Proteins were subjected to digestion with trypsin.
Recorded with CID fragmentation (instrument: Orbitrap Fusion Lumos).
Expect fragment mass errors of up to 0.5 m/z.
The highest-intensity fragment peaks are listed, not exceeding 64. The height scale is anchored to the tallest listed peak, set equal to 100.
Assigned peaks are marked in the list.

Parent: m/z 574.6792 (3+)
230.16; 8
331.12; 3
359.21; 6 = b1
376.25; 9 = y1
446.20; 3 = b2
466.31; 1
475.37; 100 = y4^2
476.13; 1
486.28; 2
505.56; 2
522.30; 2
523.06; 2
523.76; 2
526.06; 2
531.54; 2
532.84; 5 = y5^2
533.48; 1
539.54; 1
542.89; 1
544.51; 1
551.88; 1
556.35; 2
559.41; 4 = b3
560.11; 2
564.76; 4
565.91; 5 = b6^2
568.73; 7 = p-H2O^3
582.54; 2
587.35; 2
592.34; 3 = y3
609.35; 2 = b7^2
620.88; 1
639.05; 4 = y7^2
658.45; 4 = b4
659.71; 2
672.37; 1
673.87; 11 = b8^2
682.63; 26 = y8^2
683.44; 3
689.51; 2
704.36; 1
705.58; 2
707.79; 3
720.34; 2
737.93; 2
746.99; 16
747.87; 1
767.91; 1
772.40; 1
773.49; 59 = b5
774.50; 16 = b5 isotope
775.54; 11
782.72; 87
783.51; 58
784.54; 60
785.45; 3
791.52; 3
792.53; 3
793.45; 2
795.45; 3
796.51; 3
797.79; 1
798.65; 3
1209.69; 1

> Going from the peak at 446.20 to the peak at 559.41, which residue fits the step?
The separation is 113.21, consistent with leucine or isoleucine (L/I) at residue mass 113.08.

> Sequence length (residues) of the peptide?
The peptide is 9 residues long.

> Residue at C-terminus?
Lysine, symbol K.

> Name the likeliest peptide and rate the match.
{"[TMT6plex]-ESLVDK[TMT6plex]SEK[TMT6plex]": 0.99}